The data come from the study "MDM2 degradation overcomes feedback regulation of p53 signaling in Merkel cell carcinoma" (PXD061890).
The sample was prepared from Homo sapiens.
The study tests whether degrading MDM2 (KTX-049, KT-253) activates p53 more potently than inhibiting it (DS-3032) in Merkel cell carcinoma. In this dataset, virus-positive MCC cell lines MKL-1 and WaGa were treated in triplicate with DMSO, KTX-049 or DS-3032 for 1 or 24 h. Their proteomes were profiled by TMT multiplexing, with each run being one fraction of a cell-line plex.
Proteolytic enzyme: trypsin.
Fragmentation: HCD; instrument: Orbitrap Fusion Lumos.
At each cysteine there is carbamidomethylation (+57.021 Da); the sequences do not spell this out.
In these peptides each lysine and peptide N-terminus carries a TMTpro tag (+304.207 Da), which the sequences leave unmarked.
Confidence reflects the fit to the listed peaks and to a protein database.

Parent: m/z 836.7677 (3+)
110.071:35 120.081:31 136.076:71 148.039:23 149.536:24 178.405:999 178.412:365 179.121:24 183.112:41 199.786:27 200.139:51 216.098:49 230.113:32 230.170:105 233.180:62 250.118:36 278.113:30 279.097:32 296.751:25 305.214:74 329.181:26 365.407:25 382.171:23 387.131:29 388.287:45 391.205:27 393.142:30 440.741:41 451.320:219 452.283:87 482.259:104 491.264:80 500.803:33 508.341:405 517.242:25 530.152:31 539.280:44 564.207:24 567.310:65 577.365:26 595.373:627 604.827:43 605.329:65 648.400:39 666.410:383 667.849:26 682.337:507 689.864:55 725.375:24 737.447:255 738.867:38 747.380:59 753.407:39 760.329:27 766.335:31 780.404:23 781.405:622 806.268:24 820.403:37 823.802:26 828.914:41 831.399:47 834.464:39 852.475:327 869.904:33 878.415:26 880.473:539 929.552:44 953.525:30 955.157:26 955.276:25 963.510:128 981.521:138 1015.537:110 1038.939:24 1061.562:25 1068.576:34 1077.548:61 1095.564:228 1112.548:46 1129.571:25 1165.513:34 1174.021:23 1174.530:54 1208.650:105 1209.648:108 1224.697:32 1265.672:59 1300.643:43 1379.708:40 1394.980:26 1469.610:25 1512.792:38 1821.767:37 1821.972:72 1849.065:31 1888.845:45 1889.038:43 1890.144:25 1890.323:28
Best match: FDDVVTNLGNNYDAASGK (prob. 0.99)
Explained intensity: 61% | Backbone bonds with an ion: 17 of 17 | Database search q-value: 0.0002 | From protein: C1q-related factor (C1QL1, O75973) | Protein's organism: Homo sapiens
What each peak is: 595.373 y3, 781.405 b4, 880.473 b5, 682.337 b3, 508.341 y2, 666.410 y4, 852.475 y6, 737.447 y5, 1095.564 b7, 451.320 y1, 981.521 b6, 963.510 b6-18, 1015.537 y7, 1209.648 b8+i, 1208.650 b8, 452.283 b1, 305.214 cleaved tag, 136.076 imm(Y), 567.310 b2, 1077.548 b7-18, 1265.672 b9, 216.098 int TN, 1112.548 y8-17, 1300.643 y10, 1379.708 b10, 834.464 y6-18, 648.400 y4-18, 753.407 a4, 250.118 int NY-28, 279.097 int YD, 230.113 int AAS, 120.081 imm(F), 393.142 int NYD, 953.525 a6, 278.113 int NY, 329.181 int TNL, 577.365 y3-18, 1129.571 y8